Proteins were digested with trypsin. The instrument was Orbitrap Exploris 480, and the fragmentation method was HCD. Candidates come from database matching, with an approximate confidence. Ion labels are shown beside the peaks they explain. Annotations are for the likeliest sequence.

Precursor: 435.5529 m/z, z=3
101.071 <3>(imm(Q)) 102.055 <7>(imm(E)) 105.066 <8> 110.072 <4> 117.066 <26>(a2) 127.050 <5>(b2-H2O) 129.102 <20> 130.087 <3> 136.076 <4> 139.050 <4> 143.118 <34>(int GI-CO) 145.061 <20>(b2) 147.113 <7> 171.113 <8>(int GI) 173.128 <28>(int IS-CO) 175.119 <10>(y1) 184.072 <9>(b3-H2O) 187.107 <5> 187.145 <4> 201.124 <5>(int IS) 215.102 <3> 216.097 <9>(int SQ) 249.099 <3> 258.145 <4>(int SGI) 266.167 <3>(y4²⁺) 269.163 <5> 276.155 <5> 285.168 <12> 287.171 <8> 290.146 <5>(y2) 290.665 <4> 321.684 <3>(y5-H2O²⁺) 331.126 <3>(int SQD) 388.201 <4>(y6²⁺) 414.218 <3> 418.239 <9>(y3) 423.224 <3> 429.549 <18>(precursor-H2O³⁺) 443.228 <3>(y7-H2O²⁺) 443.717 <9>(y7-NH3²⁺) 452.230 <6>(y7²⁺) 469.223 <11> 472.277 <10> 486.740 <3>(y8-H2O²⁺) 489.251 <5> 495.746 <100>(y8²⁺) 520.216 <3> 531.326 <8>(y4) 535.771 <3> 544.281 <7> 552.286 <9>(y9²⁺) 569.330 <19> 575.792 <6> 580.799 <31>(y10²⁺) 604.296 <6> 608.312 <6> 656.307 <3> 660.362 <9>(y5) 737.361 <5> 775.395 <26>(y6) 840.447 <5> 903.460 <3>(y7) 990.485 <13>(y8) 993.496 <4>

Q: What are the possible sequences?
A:
  GSGISQDELKDR	confident

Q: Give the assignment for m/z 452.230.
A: The signal at m/z 452.230 corresponds to y7²⁺, namely the last 7 residues (QDELKDR), charge 2+.

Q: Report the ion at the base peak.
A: m/z 495.746: y8²⁺, the last 8 residues (SQDELKDR), charge 2+.

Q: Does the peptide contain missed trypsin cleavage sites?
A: Total missed: 1 (after K10).

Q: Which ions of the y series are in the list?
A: y1, y2, y3, y4, y5, y6, y7, y8, y9 and y10.